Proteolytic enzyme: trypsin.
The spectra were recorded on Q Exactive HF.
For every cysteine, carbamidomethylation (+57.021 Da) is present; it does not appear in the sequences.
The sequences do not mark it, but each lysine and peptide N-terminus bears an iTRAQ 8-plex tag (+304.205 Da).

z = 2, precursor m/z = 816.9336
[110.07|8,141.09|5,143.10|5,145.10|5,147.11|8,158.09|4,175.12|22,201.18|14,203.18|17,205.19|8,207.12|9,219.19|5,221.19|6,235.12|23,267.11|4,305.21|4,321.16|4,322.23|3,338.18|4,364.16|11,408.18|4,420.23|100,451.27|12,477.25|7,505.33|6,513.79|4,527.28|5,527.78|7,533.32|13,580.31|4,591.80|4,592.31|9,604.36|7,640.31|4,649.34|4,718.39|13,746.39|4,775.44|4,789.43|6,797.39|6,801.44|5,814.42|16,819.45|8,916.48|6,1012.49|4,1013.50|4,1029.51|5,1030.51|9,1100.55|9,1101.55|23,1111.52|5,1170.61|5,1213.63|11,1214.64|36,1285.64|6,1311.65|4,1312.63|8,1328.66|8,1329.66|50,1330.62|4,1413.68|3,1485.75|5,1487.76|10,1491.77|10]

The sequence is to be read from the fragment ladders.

The precursor ion at m/z 816.9336 carries charge 2+, so its neutral mass is 1631.853 Da.

Reading the y ions from the C-terminus, with water plus a proton (19.018) as the start:
y1 175.12: +156.10 = R
y2 338.18: +163.06 = Y
y3 451.27: +113.09 = L/I
y4 580.31: +129.04 = E
y6 814.42: +234.11 = a gap that could be A + Y, or F + S, or H + P
y8 1029.51: +215.09 = a gap that could be N + T, or Q + S
y9 1100.55: +71.04 = A
y10 1213.63: +113.08 = L/I
Final y -> MH+: 419.23 = D with the terminal +304.21

b ladder, starting at 1.007 for a proton, read from the N-terminus:
b1 420.23: +419.22 = D with the terminal +304.21
b2 533.32: +113.09 = L/I
b3 604.36: +71.04 = A
b4 718.39: +114.03 = N
b5 819.45: +101.06 = T

That gives DLANT{234.11}ELYR; these steps do not settle the rest. I and L are not distinguished.

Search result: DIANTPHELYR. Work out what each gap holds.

234.11: PH, 234.112 by calculation
The peptide's calculated mass is 1631.857 Da.

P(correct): 99%
Fragment annotation:
110.07,immonium H
158.09,y1-NH3
175.12,y1
207.12,int. PH-CO
235.12,int. PH
267.11,int. HE
321.16,y2-NH3
338.18,y2
364.16,int. PHE
420.23,b1
451.27,y3
477.25,int. PHEL
505.33,a2
527.28,b7++
527.78,b7++ isotope
533.32,b2
580.31,y4
591.80,b8++
604.36,b3
640.31,int. PHELY
718.39,b4
797.39,y6-NH3
801.44,b5-H2O
814.42,y6
819.45,b5
1012.49,y8-NH3
1013.50,y8-NH3 isotope
1029.51,y8
1100.55,y9
1213.63,y10